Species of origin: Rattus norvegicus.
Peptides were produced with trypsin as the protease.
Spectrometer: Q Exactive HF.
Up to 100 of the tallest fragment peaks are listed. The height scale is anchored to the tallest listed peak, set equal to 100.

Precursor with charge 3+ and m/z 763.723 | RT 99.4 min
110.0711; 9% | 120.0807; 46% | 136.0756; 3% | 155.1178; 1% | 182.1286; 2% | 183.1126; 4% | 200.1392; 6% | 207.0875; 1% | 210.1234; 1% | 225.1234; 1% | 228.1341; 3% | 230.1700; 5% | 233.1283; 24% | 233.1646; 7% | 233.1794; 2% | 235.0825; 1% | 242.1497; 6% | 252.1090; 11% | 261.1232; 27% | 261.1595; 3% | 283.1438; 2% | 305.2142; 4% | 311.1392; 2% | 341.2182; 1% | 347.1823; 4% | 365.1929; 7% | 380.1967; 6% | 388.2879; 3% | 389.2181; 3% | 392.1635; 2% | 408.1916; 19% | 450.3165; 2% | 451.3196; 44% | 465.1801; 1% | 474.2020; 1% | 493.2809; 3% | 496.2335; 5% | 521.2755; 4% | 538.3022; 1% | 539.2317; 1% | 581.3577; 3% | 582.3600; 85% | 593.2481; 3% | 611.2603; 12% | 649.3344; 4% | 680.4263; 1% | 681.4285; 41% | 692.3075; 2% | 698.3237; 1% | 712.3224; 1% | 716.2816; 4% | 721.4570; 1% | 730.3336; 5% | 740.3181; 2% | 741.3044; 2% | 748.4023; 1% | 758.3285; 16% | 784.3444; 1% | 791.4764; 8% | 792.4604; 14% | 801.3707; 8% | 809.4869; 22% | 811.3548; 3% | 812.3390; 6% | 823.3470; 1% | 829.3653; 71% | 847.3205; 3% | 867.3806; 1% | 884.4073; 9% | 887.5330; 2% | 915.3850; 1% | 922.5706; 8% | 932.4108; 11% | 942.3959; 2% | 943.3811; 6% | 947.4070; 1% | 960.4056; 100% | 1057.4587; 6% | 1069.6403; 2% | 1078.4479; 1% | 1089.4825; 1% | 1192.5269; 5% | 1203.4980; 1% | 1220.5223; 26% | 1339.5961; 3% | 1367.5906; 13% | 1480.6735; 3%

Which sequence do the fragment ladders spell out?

The precursor at m/z 763.723, charge 3+, has a neutral mass of 2288.147 Da.

y fragments, read from the C-terminus, starting with one water and one proton (19.018):
y1 451.3196: +432.3018 = K(+304.21)
y2 582.3600: +131.0404 = M
y3 681.4285: +99.0685 = V
y4 809.4869: +128.0584 = Q
y5 922.5706: +113.0837 = L/I
y6 1069.6403: +147.0697 = F
From the end of the y ladder to the whole peptide (MH+): 1219.51 = an unassigned stretch

The b series goes from the N-terminus, and its starting value is a proton (1.007):
b2 252.1090: +251.1017 = a gap, perhaps H + N
b3 365.1929: +113.0839 = L/I
b4 496.2335: +131.0406 = M
b5 611.2603: +115.0268 = D
b6 758.3285: +147.0682 = F
b7 829.3653: +71.0368 = A
b8 960.4056: +131.0403 = M
b9 1057.4587: +97.0531 = P
b10 1220.5223: +163.0636 = Y
b11 1367.5906: +147.0683 = F
b12 1480.6735: +113.0829 = L/I

Sequence with mass gaps: {251.1017}LMDFAMPYFLQVMK[TMTpro]. L = Leu or Ile.

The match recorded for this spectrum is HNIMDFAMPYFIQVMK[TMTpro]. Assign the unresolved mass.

251.1017: HN, 251.102 by calculation
Its calculated mass is 2288.148 Da, and the precursor gives 2288.147.

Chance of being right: 99%
Fragment assignments: 451.3196: y1, 582.3600: y2, 681.4285: y3, 341.2182: y3²⁺, 809.4869: y4, 922.5706: y5, 1069.6403: y6, 252.1090: b2, 365.1929: b3, 496.2335: b4, 611.2603: b5, 758.3285: b6, 829.3653: b7, 960.4056: b8, 1057.4587: b9, 1220.5223: b10, 1367.5906: b11, 1480.6735: b12, 791.4764: y4-H2O, 792.4604: y4-NH3, 235.0825: b2-NH3, 347.1823: b3-H2O, 593.2481: b5-H2O, 740.3181: b6-H2O, 741.3044: b6-NH3, 811.3548: b7-H2O, 812.3390: b7-NH3, 942.3959: b8-H2O, 943.3811: b8-NH3, 1203.4980: b10-NH3, 730.3336: a6, 801.3707: a7, 932.4108: a8, 1192.5269: a10, 1339.5961: a11, 200.1392: internal-NI-CO, 228.1341: internal-NI, 233.1283: internal-PY-CO, 233.1646: internal-FI-CO, 242.1497: internal-IQ, 261.1232: internal-PY, 261.1595: internal-FI, 283.1438: internal-YF-CO, 311.1392: internal-YF, 389.2181: internal-FIQ, 392.1635: internal-MPY, 408.1916: internal-PYF, 465.1801: internal-MDFA, 474.2020: internal-NIMD, 521.2755: internal-PYFI, 539.2317: internal-MPYF, 649.3344: internal-PYFIQ, 748.4023: internal-PYFIQV, 110.0711: imm. H, 120.0807: imm. F, 136.0756: imm. Y, 305.2142: tag ion